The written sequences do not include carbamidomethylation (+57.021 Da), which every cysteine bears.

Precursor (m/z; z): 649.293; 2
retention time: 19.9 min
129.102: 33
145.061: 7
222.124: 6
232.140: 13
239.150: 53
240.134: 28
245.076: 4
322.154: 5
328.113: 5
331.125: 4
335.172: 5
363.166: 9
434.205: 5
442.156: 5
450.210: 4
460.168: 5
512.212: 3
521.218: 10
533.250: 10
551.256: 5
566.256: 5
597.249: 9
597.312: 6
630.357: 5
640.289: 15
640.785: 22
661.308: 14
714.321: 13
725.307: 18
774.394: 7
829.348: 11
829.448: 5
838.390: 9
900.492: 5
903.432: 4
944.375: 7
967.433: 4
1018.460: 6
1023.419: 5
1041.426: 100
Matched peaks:
232.14  y2
239.15  b2-H2O
240.13  b2-NH3
328.11  int(PDD)
450.21  y3
512.21  y8-H2O(2+)
521.22  y8(2+)
533.25  y4-H2O
551.26  y4
566.26  b5-H2O
640.29  precursor-H2O(2+)
640.79  precursor-NH3(2+)
714.32  y5
829.35  y6
944.38  y7
1023.42  y8-H2O
1041.43  y8
Candidate sequences:
1. QKPDDYTW[+31.9898]GR	90%
Mods: dioxidation on W8; Elemental formula: C56H80N16O20; Monoisotopic mass: 1296.5735 Da; Explained intensity: 63%; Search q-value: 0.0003; Measured neutral mass: 1296.571 Da

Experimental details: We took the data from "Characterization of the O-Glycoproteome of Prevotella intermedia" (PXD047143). The material is from Prevotella intermedia ATCC 25611 = DSM 20706. The sample: strain: ATCC 25611. Protease used: trypsin. The peptides were measured on Orbitrap Fusion Lumos.